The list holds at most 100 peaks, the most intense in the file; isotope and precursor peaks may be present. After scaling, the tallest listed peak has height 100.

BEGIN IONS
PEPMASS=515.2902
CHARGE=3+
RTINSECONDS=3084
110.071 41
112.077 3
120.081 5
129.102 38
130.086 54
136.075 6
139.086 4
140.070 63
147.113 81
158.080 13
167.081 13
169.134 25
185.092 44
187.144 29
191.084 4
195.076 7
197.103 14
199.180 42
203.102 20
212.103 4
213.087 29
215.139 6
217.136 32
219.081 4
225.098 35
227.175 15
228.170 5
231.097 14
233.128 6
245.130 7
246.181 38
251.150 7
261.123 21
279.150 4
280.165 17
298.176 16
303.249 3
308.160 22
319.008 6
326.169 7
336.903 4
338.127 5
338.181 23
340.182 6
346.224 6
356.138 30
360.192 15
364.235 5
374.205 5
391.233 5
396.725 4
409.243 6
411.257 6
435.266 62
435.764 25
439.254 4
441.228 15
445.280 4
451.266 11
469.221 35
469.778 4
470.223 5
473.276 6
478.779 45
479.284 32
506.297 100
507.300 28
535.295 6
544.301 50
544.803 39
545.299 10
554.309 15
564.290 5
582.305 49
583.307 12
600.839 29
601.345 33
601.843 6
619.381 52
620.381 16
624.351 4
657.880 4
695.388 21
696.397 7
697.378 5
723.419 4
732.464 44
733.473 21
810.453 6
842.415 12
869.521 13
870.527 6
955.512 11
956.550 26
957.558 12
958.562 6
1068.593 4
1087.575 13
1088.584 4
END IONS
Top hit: ETIIMSHILPYVK
Confidence: firm
Other possibilities: none found
Modifications: none | Precursor mass error: +0.5 ppm | Share of listed intensity explained: 74% | Cleavages seen: 11 of 12
Interpreted peaks:
- immonium H, 110.071
- y1-H2O, 129.102
- y1-NH3, 130.086
- immonium Y, 136.075
- y1, 147.113
- int(TI-CO), 187.144
- int(MS-CO), 191.084
- int(SH-CO), 197.103
- int(II-CO), 199.180
- a2, 203.102
- b2-H2O, 213.087
- int(TI), 215.139
- int(IM-CO), 217.136
- int(MS), 219.081
- int(SH), 225.098
- int(II), 227.175
- y2-H2O, 228.170
- b2, 231.097
- int(PY-CO), 233.128
- int(IM), 245.130
- y2, 246.181
- int(HI), 251.150
- int(PY), 261.123
- b3-H2O, 326.169
- int(MSH-H2O), 338.127
- int(SHI), 338.181
- int(MSH), 356.138
- int(PYV), 360.192
- int(HIL), 364.235
- int(LPY), 374.205
- y3-H2O, 391.233
- y3, 409.243
- y7^2+, 435.266
- y7^2+ isotope, 435.764
- b4-H2O, 439.254
- int(SHIL), 451.266
- int(IMSH), 469.221
- y8-H2O^2+, 469.778
- int(IMSH) isotope, 470.223
- int(LPYV), 473.276
- y8^2+, 478.779
- y8^2+ isotope, 479.284
- y4, 506.297
- y4 isotope, 507.300
- y9-H2O^2+, 535.295
- y9^2+, 544.301
- y9^2+ isotope, 544.803
- y9^2+ 2nd isotope, 545.299
- y10^2+, 600.839
- y10^2+ isotope, 601.345
- y10^2+ 2nd isotope, 601.843
- y5, 619.381
- y5 isotope, 620.381
- y6, 732.464
- y6 isotope, 733.473
- y7, 869.521
- y7 isotope, 870.527
- y8, 956.550
- y8 isotope, 957.558
- y8 2nd isotope, 958.562

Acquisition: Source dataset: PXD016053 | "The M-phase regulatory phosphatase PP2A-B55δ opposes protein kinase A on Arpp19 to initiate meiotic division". The origin of the sample is Xenopus laevis. Enzyme used for proteolysis: trypsin. Mass spectrometer used: Q Exactive Plus.